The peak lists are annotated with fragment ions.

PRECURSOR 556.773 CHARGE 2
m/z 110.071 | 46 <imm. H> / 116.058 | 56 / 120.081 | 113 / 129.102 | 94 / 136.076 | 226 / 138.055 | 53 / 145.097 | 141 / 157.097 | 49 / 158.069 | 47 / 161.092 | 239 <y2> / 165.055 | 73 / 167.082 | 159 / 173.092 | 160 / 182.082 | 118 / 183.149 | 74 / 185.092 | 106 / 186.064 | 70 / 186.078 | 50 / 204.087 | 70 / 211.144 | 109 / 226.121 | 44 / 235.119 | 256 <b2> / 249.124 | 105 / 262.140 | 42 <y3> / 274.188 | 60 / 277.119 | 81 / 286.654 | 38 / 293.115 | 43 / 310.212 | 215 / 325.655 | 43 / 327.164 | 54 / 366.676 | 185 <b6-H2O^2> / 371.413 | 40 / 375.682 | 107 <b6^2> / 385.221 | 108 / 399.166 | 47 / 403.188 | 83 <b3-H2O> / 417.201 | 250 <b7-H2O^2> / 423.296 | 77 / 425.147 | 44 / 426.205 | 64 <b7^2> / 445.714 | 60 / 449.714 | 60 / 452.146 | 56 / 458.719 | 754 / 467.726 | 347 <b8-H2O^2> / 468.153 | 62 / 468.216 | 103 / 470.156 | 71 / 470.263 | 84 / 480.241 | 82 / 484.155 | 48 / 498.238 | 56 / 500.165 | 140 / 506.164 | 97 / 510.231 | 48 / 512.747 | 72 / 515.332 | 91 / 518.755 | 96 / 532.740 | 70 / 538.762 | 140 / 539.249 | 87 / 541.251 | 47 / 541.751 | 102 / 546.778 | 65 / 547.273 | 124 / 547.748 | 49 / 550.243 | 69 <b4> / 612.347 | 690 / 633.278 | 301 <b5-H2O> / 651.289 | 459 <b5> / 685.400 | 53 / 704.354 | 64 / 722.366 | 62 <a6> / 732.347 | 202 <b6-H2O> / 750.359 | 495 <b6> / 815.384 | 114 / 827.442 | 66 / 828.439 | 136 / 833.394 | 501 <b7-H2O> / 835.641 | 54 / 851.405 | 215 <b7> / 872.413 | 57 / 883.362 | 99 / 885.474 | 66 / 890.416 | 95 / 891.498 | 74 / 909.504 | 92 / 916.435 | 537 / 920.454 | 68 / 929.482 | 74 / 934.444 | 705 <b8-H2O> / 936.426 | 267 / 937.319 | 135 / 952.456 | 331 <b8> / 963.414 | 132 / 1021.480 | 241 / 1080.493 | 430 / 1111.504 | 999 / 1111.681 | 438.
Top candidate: HPWETVTTAA [high, 99%]
PTMs: none; Formula: C50H73N13O16; Calculated mass: 1111.5298 Da; Backbone bonds with an ion: 6 of 9; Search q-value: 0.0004; Protein match: PRELI domain containing protein 3B (PRELID3B, Q9Y3B1); Residues: 12-21; Protein's organism: Homo sapiens; Measured neutral mass: 1111.531 Da; Order not fixed by the main ion series: H1-P2, W3-E4

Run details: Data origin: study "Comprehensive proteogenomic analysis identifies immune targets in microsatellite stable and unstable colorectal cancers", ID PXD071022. Organism(s): Homo sapiens. Conditions of this sample: material: primary tumor tissue (large intestine); clinical group: mucinous adenocarcinoma; extract: HLA class I peptides (W6/32 immunoprecipitation). Sample preparation did not include digestion with a protease. Spectrometer: Orbitrap Ascend.